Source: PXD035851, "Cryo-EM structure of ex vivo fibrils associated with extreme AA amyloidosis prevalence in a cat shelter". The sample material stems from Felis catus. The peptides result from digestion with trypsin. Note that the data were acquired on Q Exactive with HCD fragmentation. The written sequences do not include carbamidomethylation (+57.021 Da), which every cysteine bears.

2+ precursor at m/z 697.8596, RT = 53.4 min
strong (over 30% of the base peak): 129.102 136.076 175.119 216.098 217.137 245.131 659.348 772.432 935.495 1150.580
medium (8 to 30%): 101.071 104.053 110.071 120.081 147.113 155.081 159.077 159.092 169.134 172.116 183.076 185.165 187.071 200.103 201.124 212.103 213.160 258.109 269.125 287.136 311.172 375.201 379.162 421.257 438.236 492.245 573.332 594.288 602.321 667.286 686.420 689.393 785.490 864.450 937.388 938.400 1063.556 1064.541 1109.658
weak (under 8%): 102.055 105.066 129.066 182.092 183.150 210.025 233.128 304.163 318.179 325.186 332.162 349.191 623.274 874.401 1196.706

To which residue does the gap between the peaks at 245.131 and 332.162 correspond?
The distance between the peaks is 87.031, which fits the residue mass of serine (S), 87.032.

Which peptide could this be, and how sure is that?
MLSQYLGNIAER
Reliability: almost certain, 99%

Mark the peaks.
imm. Q = 101.07 | imm. E = 102.06 | imm. M = 104.05 | imm. Y = 136.08 | y1 = 175.12 | internal-LS = 201.12 | internal-SQ = 216.10 | a2 = 217.14 | b2 = 245.13 | y2-NH3 = 287.14 | y2 = 304.16 | b3 = 332.16 | y3 = 375.20 | internal-SQY = 379.16 | internal-LSQY = 492.25 | y5 = 602.32 | b5 = 623.27 | y6 = 659.35 | y7 = 772.43 | y8 = 935.50 | y9 = 1063.56 | y10 = 1150.58

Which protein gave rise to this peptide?
VWFA domain-containing protein (COL6A6, A0ABI7ZNB0), residues 1369 to 1380.

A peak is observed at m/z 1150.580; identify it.
It is y10 at m/z 1150.580: the last 10 residues (SQYLGNIAER), charge 1+.

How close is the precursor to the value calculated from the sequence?
+1.6 ppm, based on a calculated m/z of 697.8585.

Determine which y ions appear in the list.
y1, y2, y3, y5, y6, y7, y8, y9 and y10.